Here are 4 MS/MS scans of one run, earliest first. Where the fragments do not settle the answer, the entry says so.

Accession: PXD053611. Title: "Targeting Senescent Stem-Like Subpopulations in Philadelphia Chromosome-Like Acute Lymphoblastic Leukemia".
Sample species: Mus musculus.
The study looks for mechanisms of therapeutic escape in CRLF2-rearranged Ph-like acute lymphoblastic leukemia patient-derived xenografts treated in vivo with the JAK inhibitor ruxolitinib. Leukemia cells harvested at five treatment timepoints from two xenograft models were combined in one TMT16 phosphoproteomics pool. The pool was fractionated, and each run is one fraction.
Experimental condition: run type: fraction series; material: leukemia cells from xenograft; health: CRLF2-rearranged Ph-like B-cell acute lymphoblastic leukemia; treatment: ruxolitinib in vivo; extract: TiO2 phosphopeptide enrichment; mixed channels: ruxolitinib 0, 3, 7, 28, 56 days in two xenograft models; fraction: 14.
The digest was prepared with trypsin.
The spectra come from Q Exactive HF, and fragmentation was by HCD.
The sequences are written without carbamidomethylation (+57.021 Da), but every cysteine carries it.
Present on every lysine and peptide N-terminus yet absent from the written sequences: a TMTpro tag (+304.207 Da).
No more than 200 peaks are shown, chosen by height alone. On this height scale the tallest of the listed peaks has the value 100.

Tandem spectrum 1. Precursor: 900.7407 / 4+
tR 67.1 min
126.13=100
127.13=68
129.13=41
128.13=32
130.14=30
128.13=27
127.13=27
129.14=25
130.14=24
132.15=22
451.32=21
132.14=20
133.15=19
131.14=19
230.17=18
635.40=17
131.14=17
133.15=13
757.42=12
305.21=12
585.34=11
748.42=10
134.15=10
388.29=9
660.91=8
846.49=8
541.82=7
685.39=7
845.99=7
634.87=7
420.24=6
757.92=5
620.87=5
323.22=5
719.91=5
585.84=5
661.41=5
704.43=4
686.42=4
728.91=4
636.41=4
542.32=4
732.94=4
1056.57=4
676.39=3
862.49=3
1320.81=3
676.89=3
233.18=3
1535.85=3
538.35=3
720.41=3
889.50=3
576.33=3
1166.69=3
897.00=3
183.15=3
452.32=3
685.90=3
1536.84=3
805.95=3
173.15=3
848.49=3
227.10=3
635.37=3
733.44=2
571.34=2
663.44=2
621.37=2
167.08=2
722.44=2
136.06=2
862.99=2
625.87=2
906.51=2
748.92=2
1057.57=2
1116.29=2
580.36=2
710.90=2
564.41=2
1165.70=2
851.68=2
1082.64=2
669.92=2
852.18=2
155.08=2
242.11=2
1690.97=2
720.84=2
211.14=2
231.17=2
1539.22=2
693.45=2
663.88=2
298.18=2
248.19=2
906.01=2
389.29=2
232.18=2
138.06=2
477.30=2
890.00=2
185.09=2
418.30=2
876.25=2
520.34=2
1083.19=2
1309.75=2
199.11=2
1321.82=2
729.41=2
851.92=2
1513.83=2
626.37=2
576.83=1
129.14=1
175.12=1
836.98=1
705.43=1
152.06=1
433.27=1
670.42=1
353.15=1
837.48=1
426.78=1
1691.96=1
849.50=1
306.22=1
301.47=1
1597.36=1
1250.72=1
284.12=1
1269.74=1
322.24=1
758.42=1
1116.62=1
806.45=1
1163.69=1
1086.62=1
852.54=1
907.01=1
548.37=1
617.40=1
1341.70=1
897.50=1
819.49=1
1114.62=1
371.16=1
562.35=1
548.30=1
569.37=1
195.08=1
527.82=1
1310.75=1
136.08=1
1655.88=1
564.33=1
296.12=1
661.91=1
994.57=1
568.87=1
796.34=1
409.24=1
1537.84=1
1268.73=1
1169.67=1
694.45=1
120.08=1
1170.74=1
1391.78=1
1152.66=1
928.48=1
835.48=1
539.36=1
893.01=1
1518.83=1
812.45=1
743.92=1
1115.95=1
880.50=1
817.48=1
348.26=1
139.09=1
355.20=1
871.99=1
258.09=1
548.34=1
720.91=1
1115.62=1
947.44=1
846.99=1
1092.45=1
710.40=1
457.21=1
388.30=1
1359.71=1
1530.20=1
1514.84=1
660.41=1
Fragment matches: 451.32 [y1] | 538.35 [y2] | 635.40 [y3] | 420.24 [b1] | 852.54 [b2] | 426.78 [b2 2+] | 477.30 [b3 2+] | 1082.64 [b4] | 541.82 [b4 2+] | 1169.67 [b5] | 585.34 [b5 2+] | 1268.73 [b6] | 634.87 [b6 2+] | 685.39 [b7 2+] | 728.91 [b8 2+] | 1513.83 [b9] | 757.42 [b9 2+] | 805.95 [b10 2+] | 862.49 [b11 2+] | 906.01 [b12 2+] | 520.34 [y2-H2O] | 617.40 [y3-H2O] | 704.43 [y4-H3PO4] | 568.87 [y5-H3PO4 2+] | 1320.81 [y7-H3PO4] | 660.91 [y7-H3PO4 2+] | 732.94 [y9-H3PO4 2+] | 1690.97 [y11-H3PO4] | 845.99 [y11-H3PO4 2+] | 889.50 [y12-H3PO4 2+] | 994.57 [y14-H3PO4 2+] | 576.33 [b5-H2O 2+] | 1250.72 [b6-H2O] | 625.87 [b6-H2O 2+] | 676.39 [b7-H2O 2+] | 719.91 [b8-H2O 2+] | 748.42 [b9-H2O 2+] | 897.00 [b12-H2O 2+] | 155.08 [internal GP] | 167.08 [internal SP-H2O] | 183.15 [internal PL-CO] | 185.09 [internal SP] | 199.11 [internal PE-CO] | 211.14 [internal PL] | 227.10 [internal PE] | 242.11 [internal SGP] | 284.12 [internal PEG] | 298.18 [internal PLS] | 355.20 [internal SGPL] | 371.16 [internal SPEG] | 305.21 [whole tag] | 126.13 [reporter ion] | 127.13 [reporter ion] | 127.13 [reporter ion] | 128.13 [reporter ion] | 128.13 [reporter ion] | 129.13 [reporter ion] | 129.14 [reporter ion] | 129.14 [reporter ion] | 130.14 [reporter ion] | 130.14 [reporter ion] | 131.14 [reporter ion] | 131.14 [reporter ion] | 132.14 [reporter ion] | 132.15 [reporter ion] | 133.15 [reporter ion] | 133.15 [reporter ion] | 134.15 [reporter ion] | 306.22 [whole tag isotope] | 452.32 [y1 isotope] | 539.36 [y2 isotope] | 542.32 [b4 2+ isotope] | 569.37 [y5-H3PO4 2+ isotope] | 576.83 [b5-H2O 2+ isotope] | 585.84 [b5 2+ isotope] | 626.37 [b6-H2O 2+ isotope] | 635.37 [b6 2+ isotope] | 636.41 [y3 isotope] | 661.41 [y7-H3PO4 2+ isotope] | 661.91 [y7-H3PO4 2+ 2nd isotope] | 676.89 [b7-H2O 2+ isotope] | 685.90 [b7 2+ isotope] | 705.43 [y4-H3PO4 isotope] | 720.41 [b8-H2O 2+ isotope] | 720.91 [b8-H2O 2+ 2nd isotope] | 729.41 [b8 2+ isotope] | 733.44 [y9-H3PO4 2+ isotope] | 748.92 [b9-H2O 2+ isotope] | 757.92 [b9 2+ isotope] | 758.42 [b9 2+ 2nd isotope] | 806.45 [b10 2+ isotope] | 846.49 [y11-H3PO4 2+ isotope] | 846.99 [y11-H3PO4 2+ 2nd isotope] | 862.99 [b11 2+ isotope] | 890.00 [y12-H3PO4 2+ isotope] | 897.50 [b12-H2O 2+ isotope] | 906.51 [b12 2+ isotope] | 907.01 [b12 2+ 2nd isotope] | 1269.74 [b6 isotope] | 1321.82 [y7-H3PO4 isotope] | 1514.84 [b9 isotope] | 1691.96 [y11-H3PO4 isotope]
Potential peptides:
1. DKTESVTSGPLSPEGSPSKS(ph)PSK selected as M+1 (confidence 0.50)
2. DKTESVTSGPLSPEGSPS(ph)KSPSK selected as M+1 (confidence 0.30)
3. DKTESVTSGPLSPEGS(ph)PSKSPSK selected as M+1 (confidence 0.15)
Positional isomers that this scan does not fully resolve.
Protein: Beta-adducin (Add2, Q9QYB8)

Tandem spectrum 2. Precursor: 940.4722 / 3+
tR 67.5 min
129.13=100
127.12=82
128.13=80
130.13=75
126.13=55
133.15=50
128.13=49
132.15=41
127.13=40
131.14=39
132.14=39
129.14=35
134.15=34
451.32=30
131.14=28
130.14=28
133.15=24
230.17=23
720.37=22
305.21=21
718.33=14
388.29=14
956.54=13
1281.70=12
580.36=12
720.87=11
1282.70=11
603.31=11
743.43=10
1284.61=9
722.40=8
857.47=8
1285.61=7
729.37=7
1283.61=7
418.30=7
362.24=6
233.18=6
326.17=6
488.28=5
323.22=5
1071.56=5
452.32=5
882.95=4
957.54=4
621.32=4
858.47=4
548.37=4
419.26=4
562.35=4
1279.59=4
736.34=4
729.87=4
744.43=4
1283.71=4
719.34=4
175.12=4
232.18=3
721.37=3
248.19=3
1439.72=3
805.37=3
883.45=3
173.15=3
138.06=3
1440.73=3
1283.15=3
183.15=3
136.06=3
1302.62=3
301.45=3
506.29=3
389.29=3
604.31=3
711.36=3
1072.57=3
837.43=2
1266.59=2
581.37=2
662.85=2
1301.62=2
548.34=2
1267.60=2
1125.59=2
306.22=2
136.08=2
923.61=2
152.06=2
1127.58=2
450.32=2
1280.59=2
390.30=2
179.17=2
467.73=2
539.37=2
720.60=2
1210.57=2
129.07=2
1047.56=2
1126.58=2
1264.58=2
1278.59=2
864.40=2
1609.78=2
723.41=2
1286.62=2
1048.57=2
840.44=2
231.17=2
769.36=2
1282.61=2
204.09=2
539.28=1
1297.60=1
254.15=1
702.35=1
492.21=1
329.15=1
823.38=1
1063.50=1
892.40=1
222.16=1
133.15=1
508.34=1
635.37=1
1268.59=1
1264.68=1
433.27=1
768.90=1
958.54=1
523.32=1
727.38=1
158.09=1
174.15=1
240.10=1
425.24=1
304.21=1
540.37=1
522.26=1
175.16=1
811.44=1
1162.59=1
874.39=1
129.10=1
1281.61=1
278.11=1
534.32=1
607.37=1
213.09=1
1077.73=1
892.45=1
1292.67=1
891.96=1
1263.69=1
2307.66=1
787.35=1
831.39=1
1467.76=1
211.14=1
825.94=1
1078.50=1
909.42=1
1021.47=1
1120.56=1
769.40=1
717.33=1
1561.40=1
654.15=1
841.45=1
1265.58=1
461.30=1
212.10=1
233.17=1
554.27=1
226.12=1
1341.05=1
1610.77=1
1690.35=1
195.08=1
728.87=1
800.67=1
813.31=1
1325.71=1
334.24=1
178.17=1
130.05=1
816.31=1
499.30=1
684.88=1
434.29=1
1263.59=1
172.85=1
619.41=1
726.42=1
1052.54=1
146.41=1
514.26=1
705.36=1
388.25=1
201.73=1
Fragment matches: 451.32 [y1] | 580.36 [y2] | 743.43 [y3] | 857.47 [y4] | 956.54 [y5] | 1071.56 [y6] | 1281.70 [y8] | 362.24 [b1] | 419.26 [b2] | 506.29 [b3] | 621.32 [b4] | 736.34 [b5] | 823.38 [b6] | 769.36 [b9 2+] | 434.29 [y1-NH3] | 562.35 [y2-H2O] | 840.44 [y4-NH3] | 1263.69 [y8-H2O] | 1264.68 [y8-NH3] | 488.28 [b3-H2O] | 603.31 [b4-H2O] | 718.33 [b5-H2O] | 805.37 [b6-H2O] | 892.40 [b7-H3PO4] | 662.85 [b8-H3PO4 2+] | 1439.72 [b9-H3PO4] | 720.37 [b9-H3PO4 2+] | 768.90 [b10-H3PO4 2+] | 882.95 [b12-H3PO4 2+] | 334.24 [a1] | 183.15 [internal PI-CO] | 211.14 [internal PI] | 213.09 [internal DP] | 278.11 [internal NY] | 326.17 [internal DPI] | 329.15 [internal DVN] | 425.24 [internal PIDV] | 492.21 [internal DVNY] | 539.28 [internal PIDVN] | 548.34 [internal KD] | 702.35 [internal PIDVNY] | 136.08 [imm(Y)] | 305.21 [whole tag] | 126.13 [reporter ion] | 127.12 [reporter ion] | 127.13 [reporter ion] | 128.13 [reporter ion] | 128.13 [reporter ion] | 129.13 [reporter ion] | 129.14 [reporter ion] | 130.13 [reporter ion] | 130.14 [reporter ion] | 131.14 [reporter ion] | 131.14 [reporter ion] | 132.14 [reporter ion] | 132.15 [reporter ion] | 133.15 [reporter ion] | 133.15 [reporter ion] | 133.15 [reporter ion] | 134.15 [reporter ion] | 306.22 [whole tag isotope] | 452.32 [y1 isotope] | 581.37 [y2 isotope] | 604.31 [b4-H2O isotope] | 719.34 [b5-H2O isotope] | 720.87 [b9-H3PO4 2+ isotope] | 721.37 [b9-H3PO4 2+ 2nd isotope] | 744.43 [y3 isotope] | 769.40 [b10-H3PO4 2+ isotope] | 841.45 [y4-NH3 isotope] | 858.47 [y4 isotope] | 883.45 [b12-H3PO4 2+ isotope] | 957.54 [y5 isotope] | 958.54 [y5 2nd isotope] | 1072.57 [y6 isotope] | 1282.70 [y8 isotope] | 1283.71 [y8 2nd isotope] | 1440.73 [b9-H3PO4 isotope]
Potential peptides:
1. GGSDDSS(ph)KDPIDVNYEK selected as M+1 (confidence 0.90)
2. GGSDDS(ph)SKDPIDVNYEK selected as M+1 (confidence 0.10)
Positional isomers that this scan does not fully resolve.
Protein: Poly [ADP-ribose] polymerase 1 (Parp1, P11103)

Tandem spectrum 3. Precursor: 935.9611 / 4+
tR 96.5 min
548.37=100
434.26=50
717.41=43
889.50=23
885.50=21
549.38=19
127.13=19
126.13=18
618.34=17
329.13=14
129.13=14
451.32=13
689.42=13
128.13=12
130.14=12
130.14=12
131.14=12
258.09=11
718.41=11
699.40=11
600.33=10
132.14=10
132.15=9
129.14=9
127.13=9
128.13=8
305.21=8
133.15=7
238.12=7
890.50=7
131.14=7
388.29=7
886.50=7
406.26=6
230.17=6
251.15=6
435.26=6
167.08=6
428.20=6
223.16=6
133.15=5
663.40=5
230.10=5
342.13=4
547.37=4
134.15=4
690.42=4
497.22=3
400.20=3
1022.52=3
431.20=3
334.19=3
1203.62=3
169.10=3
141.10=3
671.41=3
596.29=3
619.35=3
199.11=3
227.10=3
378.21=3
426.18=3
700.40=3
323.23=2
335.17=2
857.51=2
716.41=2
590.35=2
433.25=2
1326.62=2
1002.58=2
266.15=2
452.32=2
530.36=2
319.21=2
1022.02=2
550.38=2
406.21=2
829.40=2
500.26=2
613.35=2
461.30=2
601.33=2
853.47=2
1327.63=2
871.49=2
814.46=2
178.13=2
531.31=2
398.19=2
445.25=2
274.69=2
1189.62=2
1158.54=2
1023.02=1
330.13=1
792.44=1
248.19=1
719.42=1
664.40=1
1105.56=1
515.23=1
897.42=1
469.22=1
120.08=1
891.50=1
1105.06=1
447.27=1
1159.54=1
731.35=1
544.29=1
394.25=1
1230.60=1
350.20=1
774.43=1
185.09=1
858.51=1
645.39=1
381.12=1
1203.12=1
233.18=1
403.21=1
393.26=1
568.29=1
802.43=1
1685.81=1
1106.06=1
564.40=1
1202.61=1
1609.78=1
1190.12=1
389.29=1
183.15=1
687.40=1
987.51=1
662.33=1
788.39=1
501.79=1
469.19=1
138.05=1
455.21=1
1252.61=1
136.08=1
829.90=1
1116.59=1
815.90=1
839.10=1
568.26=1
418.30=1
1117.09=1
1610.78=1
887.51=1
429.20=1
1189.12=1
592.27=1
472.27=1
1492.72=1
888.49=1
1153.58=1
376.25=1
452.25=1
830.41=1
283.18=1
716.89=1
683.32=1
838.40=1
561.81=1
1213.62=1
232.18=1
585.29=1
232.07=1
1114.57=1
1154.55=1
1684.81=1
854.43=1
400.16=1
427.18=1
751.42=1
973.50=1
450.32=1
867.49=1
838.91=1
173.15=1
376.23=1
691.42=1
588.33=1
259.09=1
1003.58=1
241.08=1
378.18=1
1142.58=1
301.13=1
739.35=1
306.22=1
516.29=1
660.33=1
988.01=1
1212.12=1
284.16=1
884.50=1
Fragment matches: 451.32 [y1] | 548.37 [y2] | 274.69 [y2 2+] | 663.40 [y3] | 792.44 [y4] | 889.50 [y5] | 445.25 [y5 2+] | 1002.58 [y6] | 501.79 [y6 2+] | 434.26 [b1] | 531.31 [b2] | 618.34 [b3] | 717.41 [b4] | 814.46 [b5] | 885.50 [b6] | 1142.58 [b8] | 1213.62 [b9] | 987.51 [b16 2+] | 530.36 [y2-H2O] | 645.39 [y3-H2O] | 774.43 [y4-H2O] | 871.49 [y5-H2O] | 561.81 [y7-NH3 2+] | 751.42 [y11-H3PO4 2+] | 600.33 [b3-H2O] | 699.40 [b4-H2O] | 867.49 [b6-H2O] | 1022.02 [b17-H3PO4 2+] | 406.26 [a1] | 590.35 [a3] | 689.42 [a4] | 857.51 [a6] | 141.10 [internal PA-CO] | 167.08 [internal PS-H2O] | 169.10 [internal PA] | 185.09 [internal PS] | 199.11 [internal PE-CO] | 223.16 [internal HL-CO] | 227.10 [internal PE] | 230.10 [internal PC-CO] | 232.07 [internal CA] | 251.15 [internal HL] | 258.09 [internal PC] | 266.15 [internal PAP] | 284.16 [internal PSV] | 329.13 [internal APC] | 334.19 [internal PVH] | 342.13 [internal PED] | 400.16 [internal APCA] | 426.18 [internal PAPC] | 428.20 [internal PCAV] | 447.27 [internal PVHL] | 452.25 [internal PSVPA] | 455.21 [internal LPED] | 497.22 [internal PAPCA] | 515.23 [internal PCAVS] | 596.29 [internal PAPCAV] | 120.08 [imm(F)] | 305.21 [whole tag] | 126.13 [reporter ion] | 127.13 [reporter ion] | 127.13 [reporter ion] | 128.13 [reporter ion] | 128.13 [reporter ion] | 129.13 [reporter ion] | 129.14 [reporter ion] | 130.14 [reporter ion] | 130.14 [reporter ion] | 131.14 [reporter ion] | 131.14 [reporter ion] | 132.14 [reporter ion] | 132.15 [reporter ion] | 133.15 [reporter ion] | 133.15 [reporter ion] | 134.15 [reporter ion] | 259.09 [internal PC isotope] | 306.22 [whole tag isotope] | 330.13 [internal APC isotope] | 427.18 [internal PAPC isotope] | 429.20 [internal PCAV isotope] | 435.26 [b1 isotope] | 452.32 [y1 isotope] | 549.38 [y2 isotope] | 550.38 [y2 2nd isotope] | 601.33 [b3-H2O isotope] | 619.35 [b3 isotope] | 664.40 [y3 isotope] | 690.42 [a4 isotope] | 691.42 [a4 2nd isotope] | 700.40 [b4-H2O isotope] | 718.41 [b4 isotope] | 719.42 [b4 2nd isotope] | 858.51 [a6 isotope] | 886.50 [b6 isotope] | 887.51 [b6 2nd isotope] | 890.50 [y5 isotope] | 891.50 [y5 2nd isotope] | 988.01 [b16 2+ isotope] | 1003.58 [y6 isotope] | 1022.52 [b17-H3PO4 2+ isotope] | 1023.02 [b17-H3PO4 2+ 2nd isotope]
Potential peptides:
1. EPSVPAPCAVSAAFERS(ph)PS(ph)PVHLPEDPK selected as M+1 (confidence 0.65)
2. EPSVPAPCAVS(ph)AAFERSPS(ph)PVHLPEDPK selected as M+1 (confidence 0.15)
3. EPSVPAPCAVS(ph)AAFERS(ph)PSPVHLPEDPK selected as M+1 (confidence 0.10)
Positional isomers that this scan does not fully resolve.
Protein: La-related protein 4B (Larp4b, Q6A0A2)

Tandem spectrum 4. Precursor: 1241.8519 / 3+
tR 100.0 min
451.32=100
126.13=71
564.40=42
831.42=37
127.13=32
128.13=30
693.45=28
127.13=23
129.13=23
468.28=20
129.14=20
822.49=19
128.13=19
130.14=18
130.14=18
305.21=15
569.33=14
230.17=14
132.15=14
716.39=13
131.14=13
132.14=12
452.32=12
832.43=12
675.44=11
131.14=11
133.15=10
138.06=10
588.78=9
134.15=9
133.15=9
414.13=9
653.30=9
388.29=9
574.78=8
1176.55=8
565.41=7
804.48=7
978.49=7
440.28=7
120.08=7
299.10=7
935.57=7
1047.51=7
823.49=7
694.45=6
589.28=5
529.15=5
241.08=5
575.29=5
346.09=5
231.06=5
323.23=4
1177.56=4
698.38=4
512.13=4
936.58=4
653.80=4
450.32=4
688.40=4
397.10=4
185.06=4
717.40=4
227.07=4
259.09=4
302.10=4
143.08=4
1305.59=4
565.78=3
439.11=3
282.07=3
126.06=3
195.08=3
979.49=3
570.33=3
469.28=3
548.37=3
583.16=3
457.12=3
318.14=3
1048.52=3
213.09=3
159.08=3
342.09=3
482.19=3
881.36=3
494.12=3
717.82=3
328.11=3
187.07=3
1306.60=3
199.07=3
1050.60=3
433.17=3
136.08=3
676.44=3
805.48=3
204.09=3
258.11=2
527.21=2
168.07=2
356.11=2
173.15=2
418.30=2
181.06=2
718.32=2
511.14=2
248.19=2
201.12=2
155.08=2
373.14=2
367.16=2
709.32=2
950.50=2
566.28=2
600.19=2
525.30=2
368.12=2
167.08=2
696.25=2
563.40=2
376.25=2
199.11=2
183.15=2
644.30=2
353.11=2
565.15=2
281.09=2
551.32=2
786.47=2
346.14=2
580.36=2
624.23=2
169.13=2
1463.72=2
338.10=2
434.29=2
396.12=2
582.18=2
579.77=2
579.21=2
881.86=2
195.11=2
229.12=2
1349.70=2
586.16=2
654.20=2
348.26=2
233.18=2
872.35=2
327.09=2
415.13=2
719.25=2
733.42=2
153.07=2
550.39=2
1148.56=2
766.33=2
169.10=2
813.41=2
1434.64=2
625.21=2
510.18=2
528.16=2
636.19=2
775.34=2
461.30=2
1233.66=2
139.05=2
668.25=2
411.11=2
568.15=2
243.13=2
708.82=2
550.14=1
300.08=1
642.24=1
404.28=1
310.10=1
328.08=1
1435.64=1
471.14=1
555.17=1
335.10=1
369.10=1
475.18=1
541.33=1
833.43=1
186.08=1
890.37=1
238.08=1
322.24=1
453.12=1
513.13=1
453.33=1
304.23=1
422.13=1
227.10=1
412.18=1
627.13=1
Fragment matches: 451.32 [y1] | 564.40 [y2] | 693.45 [y3] | 822.49 [y4] | 935.57 [y5] | 1050.60 [y6] | 468.28 [b1] | 569.33 [b2] | 716.39 [b3] | 831.42 [b4] | 978.49 [b5] | 434.29 [y1-NH3] | 675.44 [y3-H2O] | 804.48 [y4-H2O] | 1233.66 [y8-H3PO4] | 1463.72 [y10-H3PO4] | 551.32 [b2-H2O] | 698.38 [b3-H2O] | 813.41 [b4-H2O] | 1047.51 [b6-H3PO4] | 1176.55 [b7-H3PO4] | 1305.59 [b8-H3PO4] | 1434.64 [b9-H3PO4] | 440.28 [a1] | 541.33 [a2] | 688.40 [a3] | 950.50 [a5] | 143.08 [internal AA] | 159.08 [internal DA-CO] | 187.07 [internal DA] | 201.12 [internal DL-CO] | 229.12 [internal DL] | 231.06 [internal DD] | 241.08 [internal EE-H2O] | 243.13 [internal LE] | 258.11 [internal DAA] | 259.09 [internal EE] | 302.10 [internal DDA] | 346.09 [internal DDD] | 373.14 [internal DDAA] | 120.08 [imm(F)] | 136.08 [imm(Y)] | 305.21 [whole tag] | 126.13 [reporter ion] | 127.13 [reporter ion] | 127.13 [reporter ion] | 128.13 [reporter ion] | 128.13 [reporter ion] | 129.13 [reporter ion] | 129.14 [reporter ion] | 130.14 [reporter ion] | 130.14 [reporter ion] | 131.14 [reporter ion] | 131.14 [reporter ion] | 132.14 [reporter ion] | 132.15 [reporter ion] | 133.15 [reporter ion] | 133.15 [reporter ion] | 134.15 [reporter ion] | 452.32 [y1 isotope] | 453.33 [y1 2nd isotope] | 469.28 [b1 isotope] | 565.41 [y2 isotope] | 570.33 [b2 isotope] | 676.44 [y3-H2O isotope] | 694.45 [y3 isotope] | 717.40 [b3 isotope] | 805.48 [y4-H2O isotope] | 823.49 [y4 isotope] | 832.43 [b4 isotope] | 833.43 [b4 2nd isotope] | 936.58 [y5 isotope] | 979.49 [b5 isotope] | 1048.52 [b6-H3PO4 isotope] | 1177.56 [b7-H3PO4 isotope] | 1306.60 [b8-H3PO4 isotope] | 1435.64 [b9-H3PO4 isotope]
Potential peptides:
1. YTFDFS(ph)EEEDDDAAAADDS(ph)NDLEELK selected as M+1 (confidence 0.99)
Protein: DNA topoisomerase 2-beta (Top2b, Q64511)